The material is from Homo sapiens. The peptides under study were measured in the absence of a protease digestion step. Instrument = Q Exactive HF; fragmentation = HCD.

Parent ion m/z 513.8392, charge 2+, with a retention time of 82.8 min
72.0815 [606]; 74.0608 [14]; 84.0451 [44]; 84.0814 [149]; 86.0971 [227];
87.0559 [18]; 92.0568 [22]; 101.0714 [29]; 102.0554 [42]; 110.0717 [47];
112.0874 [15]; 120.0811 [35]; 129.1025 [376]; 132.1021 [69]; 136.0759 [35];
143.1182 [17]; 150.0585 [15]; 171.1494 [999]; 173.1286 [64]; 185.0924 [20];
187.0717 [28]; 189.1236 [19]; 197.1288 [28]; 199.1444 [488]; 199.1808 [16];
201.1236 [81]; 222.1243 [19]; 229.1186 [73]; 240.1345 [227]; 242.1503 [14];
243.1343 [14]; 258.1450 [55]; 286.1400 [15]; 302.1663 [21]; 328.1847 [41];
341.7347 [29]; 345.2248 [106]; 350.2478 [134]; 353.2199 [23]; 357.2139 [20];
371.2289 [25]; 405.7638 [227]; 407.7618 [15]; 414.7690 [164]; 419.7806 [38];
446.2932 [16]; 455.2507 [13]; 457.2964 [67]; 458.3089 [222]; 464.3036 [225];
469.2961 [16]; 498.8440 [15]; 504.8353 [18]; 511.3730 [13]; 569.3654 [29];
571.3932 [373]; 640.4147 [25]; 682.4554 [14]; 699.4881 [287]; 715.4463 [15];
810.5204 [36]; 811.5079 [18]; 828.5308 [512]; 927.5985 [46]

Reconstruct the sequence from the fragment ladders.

With m/z 513.8392 and charge 2+, the precursor has a neutral mass of 1025.664 Da.

y ions, from the C-terminus, starting at water plus a proton (19.018):
y1 132.1021: +113.0843 = L/I
y2 189.1236: +57.0215 = G
y3 345.2248: +156.1012 = R
y4 458.3089: +113.0841 = L/I
y5 571.3932: +113.0843 = L/I
y6 699.4881: +128.0949 = K
y7 828.5308: +129.0427 = E
y8 927.5985: +99.0677 = V
The last y ion falls 99.07 short of MH+, which corresponds to V

b ladder, read from the N-terminal end, beginning with a proton (1.007):
b2 199.1444: +198.1371 = a gap consistent with V + V
b3 328.1847: +129.0403 = E
b5 569.3654: +241.1807 = a gap that fits K + L/I (order open)
b6 682.4554: +113.0900 = L/I
Subtracting water and the last b ion from MH+: 326.21 = an unassigned stretch

Match = VVEKLIRGL, mass (calc.) = 1025.660 Da. The ladders do not distinguish L from I.

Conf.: 99%
What each peak is: y1+ (132.1021) | y2+ (189.1236) | y3+ (345.2248) | y4+ (458.3089) | y5+ (571.3932) | y6+ (699.4881) | y6++ (350.2478) | y7+ (828.5308) | y7++ (414.7690) | y8+ (927.5985) | y8++ (464.3036) | b2+ (199.1444) | b3+ (328.1847) | b5+ (569.3654) | b6+ (682.4554) | b7++ (419.7806) | y7-H2O+ (810.5204) | y7-NH3+ (811.5079) | y7-H2O++ (405.7638) | a2+ (171.1494) | prec-H2O++ (504.8353) | int VE-CO (201.1236) | int VE (229.1186) | int EK-H2O (240.1345) | int EK (258.1450) | int EKL-H2O (353.2199) | int VEK (357.2139) | int EKL (371.2289) | int KLIR (511.3730) | imm(V) (72.0815) | imm(E-H2O) (84.0451) | imm(K-NH3) (84.0814) | imm(L/I) (86.0971) | imm(E) (102.0554) | imm(R-NH3) (112.0874)